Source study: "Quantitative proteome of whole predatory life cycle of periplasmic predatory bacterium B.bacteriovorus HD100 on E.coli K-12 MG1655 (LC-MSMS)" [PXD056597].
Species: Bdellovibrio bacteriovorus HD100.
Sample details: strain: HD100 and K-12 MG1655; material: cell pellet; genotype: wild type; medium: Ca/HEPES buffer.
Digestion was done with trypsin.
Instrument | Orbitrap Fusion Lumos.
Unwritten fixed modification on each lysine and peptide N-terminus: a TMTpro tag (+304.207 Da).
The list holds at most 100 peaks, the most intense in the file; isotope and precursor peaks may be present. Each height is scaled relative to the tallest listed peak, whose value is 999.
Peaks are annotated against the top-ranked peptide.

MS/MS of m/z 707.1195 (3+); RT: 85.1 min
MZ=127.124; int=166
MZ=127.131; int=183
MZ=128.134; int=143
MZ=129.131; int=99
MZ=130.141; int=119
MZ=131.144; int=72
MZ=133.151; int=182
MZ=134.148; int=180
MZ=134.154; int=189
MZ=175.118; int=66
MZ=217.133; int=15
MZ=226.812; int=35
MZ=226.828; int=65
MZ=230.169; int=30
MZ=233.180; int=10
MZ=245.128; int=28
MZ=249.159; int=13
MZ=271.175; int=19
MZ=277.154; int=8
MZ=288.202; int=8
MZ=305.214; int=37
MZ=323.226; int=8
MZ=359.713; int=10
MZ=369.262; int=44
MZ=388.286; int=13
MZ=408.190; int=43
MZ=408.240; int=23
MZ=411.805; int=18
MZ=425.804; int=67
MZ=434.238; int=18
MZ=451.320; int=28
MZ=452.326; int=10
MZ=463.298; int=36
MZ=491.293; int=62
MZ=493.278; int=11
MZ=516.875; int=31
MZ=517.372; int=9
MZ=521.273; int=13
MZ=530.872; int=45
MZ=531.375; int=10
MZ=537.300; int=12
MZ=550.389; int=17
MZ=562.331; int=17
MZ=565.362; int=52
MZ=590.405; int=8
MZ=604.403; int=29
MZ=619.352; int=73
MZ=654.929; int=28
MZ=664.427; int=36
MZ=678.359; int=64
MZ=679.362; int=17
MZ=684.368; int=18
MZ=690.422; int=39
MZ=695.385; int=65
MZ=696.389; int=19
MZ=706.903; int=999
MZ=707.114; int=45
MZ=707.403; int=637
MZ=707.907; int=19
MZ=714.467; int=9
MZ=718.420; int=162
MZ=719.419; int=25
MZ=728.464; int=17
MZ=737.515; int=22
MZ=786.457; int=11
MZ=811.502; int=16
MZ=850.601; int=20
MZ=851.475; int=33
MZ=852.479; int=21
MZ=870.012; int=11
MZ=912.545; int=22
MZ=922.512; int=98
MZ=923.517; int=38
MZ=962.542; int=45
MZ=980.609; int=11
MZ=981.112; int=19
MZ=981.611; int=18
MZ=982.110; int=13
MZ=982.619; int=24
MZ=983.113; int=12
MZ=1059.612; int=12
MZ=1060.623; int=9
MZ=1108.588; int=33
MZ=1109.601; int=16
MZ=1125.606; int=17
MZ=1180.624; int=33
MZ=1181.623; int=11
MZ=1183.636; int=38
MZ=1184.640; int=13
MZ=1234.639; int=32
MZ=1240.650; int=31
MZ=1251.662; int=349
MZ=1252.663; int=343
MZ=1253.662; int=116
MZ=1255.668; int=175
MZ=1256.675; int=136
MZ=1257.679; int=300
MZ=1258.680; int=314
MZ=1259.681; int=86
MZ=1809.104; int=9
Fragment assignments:
  451.32 y1 +K
  565.36 y2 +N
  664.43 y3 +V
  811.50 y4 +F
  912.55 y5 +T
  1059.61 y6 +F
  737.52 b1 +K
  369.26 b1²⁺
  850.60 b2 +I
  425.80 b2²⁺
  530.87 b4²⁺ +PI
  604.40 b5²⁺ +F
  654.93 b6²⁺ +T
  728.46 b7²⁺ +F
  707.11 precursor³⁺
  305.21 intact tag
  127.12 tag reporter
  127.13 tag reporter
  128.13 tag reporter
  129.13 tag reporter
  130.14 tag reporter
  131.14 tag reporter
  133.15 tag reporter
  134.15 tag reporter
  134.15 tag reporter
  452.33 y1+i
  531.38 b4²⁺+i
  1060.62 y6+i
Top candidate: KIPIFTFVNK (probable, 90%)
PTMs: only the fixed ones
Monoisotopic mass: 2118.3387 Da
Bonds covered: 8 of 9
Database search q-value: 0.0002
Residues whose order the peaks leave open: P3-I4
Apparently also in the isolation window: WAGVPFYLR/2 at m/z 706.90, with y1 175.12, y2 288.20, b2 562.33, b3 619.35, y5 695.39, b4 718.42, y7 851.48, y8 922.51, b6 962.54, b7 1125.61